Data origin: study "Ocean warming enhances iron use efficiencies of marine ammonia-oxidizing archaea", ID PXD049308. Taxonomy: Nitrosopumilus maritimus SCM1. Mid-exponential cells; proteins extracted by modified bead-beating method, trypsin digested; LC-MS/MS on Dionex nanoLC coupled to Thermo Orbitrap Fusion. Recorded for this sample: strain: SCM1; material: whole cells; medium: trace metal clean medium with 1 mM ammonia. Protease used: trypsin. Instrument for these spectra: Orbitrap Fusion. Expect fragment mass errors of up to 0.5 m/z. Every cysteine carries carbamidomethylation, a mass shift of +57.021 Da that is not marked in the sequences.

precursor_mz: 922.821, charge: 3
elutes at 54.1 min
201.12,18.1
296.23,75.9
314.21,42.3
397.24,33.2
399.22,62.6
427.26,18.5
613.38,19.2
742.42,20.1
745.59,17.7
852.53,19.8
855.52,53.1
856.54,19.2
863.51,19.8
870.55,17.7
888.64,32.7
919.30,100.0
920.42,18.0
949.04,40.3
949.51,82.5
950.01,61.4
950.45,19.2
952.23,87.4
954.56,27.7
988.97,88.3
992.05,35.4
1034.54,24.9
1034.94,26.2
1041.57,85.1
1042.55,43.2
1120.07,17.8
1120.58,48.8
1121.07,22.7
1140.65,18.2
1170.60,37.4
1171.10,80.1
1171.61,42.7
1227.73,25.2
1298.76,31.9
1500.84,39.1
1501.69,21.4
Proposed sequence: ISLITGDGIGPELSDSAVSVLETIHDK (99%)
Formula: C120H200N30O44
Explained intensity: 46%
Bonds covered: 14 of 26
Neutral mass: 2765.441 Da
Residues whose order the peaks leave open: I1-S2, G6-I9, G10-L13, S14-D15, S16-A17, T23-I24, H25-K27
Peaks accounted for: {"201.12": "b2", "296.23": "b3-H2O", "314.21": "b3", "399.22": "y3", "427.26": "b4", "613.38": "y5", "742.42": "y6", "852.53": "b9-H2O", "855.52": "y7", "856.54": "y7 13C", "870.55": "b9", "949.04": "y18++", "954.56": "y8", "1041.57": "y9", "1042.55": "y9 13C", "1120.07": "y22++", "1140.65": "y10", "1170.60": "y23++", "1298.76": "y12", "1500.84": "y14", "1501.69": "y14 13C"}